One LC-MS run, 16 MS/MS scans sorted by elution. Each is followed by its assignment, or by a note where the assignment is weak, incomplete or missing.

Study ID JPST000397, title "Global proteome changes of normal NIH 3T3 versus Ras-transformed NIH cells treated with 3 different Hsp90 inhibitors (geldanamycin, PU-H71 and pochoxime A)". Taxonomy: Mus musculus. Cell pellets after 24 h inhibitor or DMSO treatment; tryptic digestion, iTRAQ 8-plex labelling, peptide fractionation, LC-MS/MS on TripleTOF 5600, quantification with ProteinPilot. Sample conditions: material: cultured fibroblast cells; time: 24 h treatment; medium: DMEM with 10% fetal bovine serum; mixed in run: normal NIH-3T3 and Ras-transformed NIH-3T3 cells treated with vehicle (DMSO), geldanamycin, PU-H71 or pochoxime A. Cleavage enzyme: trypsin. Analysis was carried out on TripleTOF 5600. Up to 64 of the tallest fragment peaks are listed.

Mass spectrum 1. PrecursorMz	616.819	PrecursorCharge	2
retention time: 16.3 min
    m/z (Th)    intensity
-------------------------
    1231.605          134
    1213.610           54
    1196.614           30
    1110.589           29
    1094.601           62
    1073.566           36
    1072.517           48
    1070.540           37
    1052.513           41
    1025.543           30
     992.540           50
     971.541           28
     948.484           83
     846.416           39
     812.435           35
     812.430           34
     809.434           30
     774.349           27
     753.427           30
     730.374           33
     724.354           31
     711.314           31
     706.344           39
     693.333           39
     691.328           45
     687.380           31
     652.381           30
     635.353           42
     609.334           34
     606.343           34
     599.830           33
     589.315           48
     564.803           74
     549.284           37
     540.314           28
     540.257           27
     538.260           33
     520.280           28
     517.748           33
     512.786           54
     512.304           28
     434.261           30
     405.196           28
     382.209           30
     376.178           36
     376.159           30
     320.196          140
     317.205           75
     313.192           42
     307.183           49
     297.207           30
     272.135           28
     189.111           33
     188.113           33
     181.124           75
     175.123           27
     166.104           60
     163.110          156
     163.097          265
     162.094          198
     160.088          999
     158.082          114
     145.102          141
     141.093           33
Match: unassigned

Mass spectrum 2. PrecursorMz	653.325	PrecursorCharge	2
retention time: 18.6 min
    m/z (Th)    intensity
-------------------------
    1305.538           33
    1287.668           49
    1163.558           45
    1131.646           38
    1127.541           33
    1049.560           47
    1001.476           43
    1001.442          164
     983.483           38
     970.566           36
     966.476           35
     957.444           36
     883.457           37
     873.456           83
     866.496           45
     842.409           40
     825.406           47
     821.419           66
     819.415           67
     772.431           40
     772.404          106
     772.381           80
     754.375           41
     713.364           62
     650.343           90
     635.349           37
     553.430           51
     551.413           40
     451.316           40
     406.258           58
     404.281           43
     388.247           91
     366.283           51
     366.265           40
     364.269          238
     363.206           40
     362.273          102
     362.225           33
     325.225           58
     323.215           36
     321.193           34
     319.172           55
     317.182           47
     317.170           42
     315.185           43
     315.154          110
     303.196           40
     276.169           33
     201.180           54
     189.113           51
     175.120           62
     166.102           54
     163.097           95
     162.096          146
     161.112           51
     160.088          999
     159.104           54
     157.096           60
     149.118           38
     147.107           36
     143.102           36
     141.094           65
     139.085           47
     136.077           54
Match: unassigned

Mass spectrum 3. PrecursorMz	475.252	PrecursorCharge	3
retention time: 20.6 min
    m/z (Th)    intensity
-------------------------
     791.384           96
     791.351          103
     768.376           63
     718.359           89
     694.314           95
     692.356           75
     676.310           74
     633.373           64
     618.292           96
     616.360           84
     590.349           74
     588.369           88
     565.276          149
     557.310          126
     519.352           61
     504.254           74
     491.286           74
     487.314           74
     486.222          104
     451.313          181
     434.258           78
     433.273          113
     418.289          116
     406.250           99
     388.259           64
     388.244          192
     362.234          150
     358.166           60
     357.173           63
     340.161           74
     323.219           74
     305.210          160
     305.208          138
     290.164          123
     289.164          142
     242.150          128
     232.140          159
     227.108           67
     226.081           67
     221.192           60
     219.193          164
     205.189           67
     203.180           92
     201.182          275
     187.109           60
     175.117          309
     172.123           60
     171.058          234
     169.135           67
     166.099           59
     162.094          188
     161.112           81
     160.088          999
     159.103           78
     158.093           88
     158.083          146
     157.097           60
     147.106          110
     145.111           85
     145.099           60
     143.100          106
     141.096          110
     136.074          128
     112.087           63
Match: unknown

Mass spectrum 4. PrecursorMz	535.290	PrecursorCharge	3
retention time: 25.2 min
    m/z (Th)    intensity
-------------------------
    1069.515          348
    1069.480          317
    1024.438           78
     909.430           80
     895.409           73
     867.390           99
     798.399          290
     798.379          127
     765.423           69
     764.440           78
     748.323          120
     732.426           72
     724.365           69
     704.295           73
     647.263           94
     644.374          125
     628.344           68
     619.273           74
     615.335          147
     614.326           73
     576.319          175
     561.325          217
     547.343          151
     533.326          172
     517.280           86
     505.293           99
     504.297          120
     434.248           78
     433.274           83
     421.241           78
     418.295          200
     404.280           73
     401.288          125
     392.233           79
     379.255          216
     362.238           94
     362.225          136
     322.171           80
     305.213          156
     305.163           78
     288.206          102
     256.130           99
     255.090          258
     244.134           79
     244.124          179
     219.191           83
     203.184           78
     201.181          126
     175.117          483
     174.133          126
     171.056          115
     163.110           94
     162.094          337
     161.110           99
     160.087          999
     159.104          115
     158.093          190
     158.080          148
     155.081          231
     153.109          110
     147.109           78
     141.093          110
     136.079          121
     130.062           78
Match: unidentified

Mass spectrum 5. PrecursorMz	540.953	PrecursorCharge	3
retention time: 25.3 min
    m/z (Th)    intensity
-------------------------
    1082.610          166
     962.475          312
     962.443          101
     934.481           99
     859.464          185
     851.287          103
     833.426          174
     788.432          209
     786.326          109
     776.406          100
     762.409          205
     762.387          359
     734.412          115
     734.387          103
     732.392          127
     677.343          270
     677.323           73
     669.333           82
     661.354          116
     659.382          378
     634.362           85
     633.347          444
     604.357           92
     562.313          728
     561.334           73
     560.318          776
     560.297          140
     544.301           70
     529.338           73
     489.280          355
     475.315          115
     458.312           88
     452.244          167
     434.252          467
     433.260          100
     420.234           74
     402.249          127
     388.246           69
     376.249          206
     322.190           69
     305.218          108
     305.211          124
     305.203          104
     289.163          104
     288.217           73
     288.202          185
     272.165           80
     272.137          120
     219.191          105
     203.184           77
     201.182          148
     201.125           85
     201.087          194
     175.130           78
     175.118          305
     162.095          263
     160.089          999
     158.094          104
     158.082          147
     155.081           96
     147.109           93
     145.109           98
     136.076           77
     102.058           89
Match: unassigned

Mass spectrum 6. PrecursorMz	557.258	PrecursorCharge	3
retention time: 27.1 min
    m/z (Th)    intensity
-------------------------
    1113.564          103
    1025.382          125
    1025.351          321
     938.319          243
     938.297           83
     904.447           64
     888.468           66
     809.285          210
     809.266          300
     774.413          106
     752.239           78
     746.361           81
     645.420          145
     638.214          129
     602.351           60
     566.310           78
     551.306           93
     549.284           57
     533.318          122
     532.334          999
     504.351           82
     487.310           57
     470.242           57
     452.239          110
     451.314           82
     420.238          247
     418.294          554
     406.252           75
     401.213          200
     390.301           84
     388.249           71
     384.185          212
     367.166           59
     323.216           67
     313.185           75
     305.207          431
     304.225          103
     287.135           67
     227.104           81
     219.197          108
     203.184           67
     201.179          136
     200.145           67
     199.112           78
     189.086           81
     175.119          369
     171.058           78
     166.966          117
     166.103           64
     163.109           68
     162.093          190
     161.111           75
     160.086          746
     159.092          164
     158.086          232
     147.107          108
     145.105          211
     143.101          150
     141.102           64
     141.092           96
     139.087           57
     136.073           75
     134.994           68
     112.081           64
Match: no reliable match

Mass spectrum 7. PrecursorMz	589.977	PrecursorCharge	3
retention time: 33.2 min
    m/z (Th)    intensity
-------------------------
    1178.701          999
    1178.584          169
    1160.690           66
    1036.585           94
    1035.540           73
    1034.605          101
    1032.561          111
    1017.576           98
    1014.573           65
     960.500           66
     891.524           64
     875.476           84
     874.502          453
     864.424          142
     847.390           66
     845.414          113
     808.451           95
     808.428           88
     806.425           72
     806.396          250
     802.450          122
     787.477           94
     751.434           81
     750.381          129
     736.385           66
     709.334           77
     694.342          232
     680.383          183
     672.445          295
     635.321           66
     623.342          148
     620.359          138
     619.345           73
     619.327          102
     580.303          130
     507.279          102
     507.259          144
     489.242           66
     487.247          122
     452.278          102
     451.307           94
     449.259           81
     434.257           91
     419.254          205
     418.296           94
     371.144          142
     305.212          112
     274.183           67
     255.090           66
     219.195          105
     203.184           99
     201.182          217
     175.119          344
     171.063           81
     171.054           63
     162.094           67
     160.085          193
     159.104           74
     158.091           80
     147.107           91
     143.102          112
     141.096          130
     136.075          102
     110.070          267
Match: not identified

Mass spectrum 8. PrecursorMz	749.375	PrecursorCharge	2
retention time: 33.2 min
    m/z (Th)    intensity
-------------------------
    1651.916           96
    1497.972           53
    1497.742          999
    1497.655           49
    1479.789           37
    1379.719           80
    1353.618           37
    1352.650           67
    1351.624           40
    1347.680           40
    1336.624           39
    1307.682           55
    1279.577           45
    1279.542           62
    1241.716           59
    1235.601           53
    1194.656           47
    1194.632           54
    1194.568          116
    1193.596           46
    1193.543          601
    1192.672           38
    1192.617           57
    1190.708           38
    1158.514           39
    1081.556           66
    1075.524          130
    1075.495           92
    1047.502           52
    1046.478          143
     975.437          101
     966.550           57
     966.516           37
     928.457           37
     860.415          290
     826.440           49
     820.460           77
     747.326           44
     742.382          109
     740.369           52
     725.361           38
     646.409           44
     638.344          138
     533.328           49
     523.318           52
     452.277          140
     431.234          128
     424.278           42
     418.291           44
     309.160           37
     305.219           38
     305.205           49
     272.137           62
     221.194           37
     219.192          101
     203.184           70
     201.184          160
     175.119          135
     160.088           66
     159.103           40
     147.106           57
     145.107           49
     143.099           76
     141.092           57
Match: no confident match

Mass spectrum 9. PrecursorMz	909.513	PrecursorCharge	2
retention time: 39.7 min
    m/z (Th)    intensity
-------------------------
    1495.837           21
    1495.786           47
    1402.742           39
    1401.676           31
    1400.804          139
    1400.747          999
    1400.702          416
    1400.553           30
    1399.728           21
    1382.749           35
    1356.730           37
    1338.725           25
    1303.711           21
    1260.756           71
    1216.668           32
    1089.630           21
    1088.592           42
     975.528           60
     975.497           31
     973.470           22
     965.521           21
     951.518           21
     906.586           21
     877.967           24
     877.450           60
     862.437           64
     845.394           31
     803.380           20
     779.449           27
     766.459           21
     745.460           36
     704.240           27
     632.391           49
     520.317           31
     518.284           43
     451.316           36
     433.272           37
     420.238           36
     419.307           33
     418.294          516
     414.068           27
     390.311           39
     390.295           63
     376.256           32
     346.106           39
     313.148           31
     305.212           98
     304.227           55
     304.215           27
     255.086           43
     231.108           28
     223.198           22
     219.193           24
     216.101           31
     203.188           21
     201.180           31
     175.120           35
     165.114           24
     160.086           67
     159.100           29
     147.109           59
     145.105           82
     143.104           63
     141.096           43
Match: [iTRAQ8plex]-IPSQLLNTELTER (confidence 0.80)
Peak identities: 175.120 [y1], 305.212 [cleaved tag], 390.295 [a1], 418.294 [b1], 518.284 [y4], 845.394 [y7-NH3], 862.437 [y7], 975.497 [y8], 1088.592 [y9], 1216.668 [y10], 1382.749 [y12-H2O], 1400.747 [y12]

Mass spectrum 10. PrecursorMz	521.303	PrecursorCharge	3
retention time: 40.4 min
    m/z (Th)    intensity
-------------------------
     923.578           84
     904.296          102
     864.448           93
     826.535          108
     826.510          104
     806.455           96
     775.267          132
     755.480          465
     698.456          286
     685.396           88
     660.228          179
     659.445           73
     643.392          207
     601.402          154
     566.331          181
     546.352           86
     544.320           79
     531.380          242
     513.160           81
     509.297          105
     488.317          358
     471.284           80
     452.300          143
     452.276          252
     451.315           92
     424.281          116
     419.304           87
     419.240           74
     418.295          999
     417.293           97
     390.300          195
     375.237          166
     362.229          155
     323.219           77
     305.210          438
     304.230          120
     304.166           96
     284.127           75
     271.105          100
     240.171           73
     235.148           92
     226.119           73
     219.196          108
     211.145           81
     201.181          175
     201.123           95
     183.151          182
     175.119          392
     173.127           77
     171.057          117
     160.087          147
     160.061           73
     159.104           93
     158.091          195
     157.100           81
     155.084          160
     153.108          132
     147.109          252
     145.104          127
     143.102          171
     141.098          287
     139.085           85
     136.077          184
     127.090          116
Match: unassigned

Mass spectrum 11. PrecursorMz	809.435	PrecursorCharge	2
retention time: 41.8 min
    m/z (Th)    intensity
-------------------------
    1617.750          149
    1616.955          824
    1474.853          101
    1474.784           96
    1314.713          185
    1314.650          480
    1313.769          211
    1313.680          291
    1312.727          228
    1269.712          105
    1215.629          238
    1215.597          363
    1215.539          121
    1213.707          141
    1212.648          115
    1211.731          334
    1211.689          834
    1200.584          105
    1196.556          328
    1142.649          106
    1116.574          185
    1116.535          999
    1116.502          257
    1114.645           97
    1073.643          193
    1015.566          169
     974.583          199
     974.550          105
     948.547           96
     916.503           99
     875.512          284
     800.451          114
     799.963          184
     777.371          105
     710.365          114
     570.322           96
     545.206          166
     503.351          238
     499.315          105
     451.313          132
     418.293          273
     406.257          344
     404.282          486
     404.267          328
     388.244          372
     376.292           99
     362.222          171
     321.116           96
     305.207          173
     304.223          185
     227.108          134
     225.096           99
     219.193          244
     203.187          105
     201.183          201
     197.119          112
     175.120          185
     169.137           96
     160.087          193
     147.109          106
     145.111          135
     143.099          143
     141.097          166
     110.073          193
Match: none found

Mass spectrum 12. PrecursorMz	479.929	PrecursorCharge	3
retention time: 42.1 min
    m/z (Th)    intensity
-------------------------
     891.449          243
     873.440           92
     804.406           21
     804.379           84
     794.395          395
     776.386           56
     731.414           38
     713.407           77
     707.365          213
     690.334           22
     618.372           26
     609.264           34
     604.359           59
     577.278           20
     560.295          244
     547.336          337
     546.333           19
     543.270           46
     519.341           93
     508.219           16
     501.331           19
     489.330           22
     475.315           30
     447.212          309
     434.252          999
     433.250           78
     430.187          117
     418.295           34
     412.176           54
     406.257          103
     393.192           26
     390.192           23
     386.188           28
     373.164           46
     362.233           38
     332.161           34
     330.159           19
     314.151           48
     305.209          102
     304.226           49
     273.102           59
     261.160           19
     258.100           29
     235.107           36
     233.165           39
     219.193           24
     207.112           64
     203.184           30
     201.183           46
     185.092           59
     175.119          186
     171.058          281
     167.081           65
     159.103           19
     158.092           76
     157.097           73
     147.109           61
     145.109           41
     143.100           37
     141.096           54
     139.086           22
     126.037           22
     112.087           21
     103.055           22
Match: unknown

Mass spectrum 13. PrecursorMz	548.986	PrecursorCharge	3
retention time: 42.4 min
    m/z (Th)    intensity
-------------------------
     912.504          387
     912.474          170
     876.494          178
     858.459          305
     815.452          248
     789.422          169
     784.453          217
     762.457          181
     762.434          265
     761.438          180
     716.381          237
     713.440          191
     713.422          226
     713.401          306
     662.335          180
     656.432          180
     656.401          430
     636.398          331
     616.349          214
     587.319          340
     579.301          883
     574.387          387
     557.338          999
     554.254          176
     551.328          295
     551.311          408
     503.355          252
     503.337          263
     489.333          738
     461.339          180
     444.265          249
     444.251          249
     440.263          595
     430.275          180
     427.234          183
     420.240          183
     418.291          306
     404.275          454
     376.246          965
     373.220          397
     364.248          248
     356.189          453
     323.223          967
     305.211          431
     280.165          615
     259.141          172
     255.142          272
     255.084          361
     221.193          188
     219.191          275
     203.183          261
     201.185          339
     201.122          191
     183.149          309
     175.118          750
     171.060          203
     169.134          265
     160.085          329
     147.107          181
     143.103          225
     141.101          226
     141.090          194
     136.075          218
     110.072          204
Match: [iTRAQ8plex]-VVAMGVAPWGVVR (confidence 0.90)
Mods: an iTRAQ 8-plex tag on the N-terminus
Chemical formula: C69[13C]7H125N20[15N]O17S
Order not shown by the fragments: M4-G5, G10-V12
Peak identities: 175.118 [y1], 305.211 [cleaved tag], 404.275 [b1], 430.275 [y4], 503.355 [b2], 574.387 [b3], 616.349 [y5], 713.401 [y6], 762.457 [b5], 784.453 [y7]

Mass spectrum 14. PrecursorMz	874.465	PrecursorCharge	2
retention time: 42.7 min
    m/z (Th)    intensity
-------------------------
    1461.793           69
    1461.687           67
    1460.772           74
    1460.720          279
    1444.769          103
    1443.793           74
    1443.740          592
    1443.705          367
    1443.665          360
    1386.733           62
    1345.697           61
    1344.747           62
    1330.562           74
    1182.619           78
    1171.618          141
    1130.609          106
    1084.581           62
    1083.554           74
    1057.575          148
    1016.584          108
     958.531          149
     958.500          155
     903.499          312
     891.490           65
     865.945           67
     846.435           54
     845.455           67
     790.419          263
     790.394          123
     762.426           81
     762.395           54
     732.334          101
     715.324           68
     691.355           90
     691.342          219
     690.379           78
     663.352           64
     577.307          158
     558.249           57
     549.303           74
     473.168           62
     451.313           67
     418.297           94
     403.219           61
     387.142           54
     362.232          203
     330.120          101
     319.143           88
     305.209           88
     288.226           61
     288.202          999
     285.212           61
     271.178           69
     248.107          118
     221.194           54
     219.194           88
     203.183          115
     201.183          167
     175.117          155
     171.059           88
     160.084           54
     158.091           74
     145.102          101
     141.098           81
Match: unknown

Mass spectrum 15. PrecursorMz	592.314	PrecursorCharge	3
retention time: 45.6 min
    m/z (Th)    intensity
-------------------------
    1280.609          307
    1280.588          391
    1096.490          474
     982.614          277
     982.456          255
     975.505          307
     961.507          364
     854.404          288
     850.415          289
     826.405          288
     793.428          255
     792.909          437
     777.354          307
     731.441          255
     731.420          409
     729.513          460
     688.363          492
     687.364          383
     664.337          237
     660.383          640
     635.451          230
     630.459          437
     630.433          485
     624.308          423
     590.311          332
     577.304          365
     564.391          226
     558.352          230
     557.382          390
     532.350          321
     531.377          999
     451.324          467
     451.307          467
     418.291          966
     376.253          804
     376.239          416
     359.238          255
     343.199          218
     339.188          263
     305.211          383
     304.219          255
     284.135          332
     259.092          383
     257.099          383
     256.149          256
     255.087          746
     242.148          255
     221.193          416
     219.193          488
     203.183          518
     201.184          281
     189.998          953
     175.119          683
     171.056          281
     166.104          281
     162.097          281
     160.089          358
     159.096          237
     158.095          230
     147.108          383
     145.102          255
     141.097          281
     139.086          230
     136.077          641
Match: no confident match

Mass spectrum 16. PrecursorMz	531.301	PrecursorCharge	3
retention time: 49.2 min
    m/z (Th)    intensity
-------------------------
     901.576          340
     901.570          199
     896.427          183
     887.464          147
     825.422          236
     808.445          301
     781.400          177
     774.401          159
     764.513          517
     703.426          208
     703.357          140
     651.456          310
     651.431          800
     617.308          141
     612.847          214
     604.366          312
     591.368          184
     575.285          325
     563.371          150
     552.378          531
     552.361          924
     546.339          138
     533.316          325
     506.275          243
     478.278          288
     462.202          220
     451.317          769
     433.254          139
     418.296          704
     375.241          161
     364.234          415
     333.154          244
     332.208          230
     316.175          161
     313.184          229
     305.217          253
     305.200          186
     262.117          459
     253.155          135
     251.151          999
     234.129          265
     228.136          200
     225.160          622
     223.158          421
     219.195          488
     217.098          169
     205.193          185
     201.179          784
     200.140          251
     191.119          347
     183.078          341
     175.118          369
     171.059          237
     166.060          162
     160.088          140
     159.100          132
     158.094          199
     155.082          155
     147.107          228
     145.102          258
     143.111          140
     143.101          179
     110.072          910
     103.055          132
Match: none found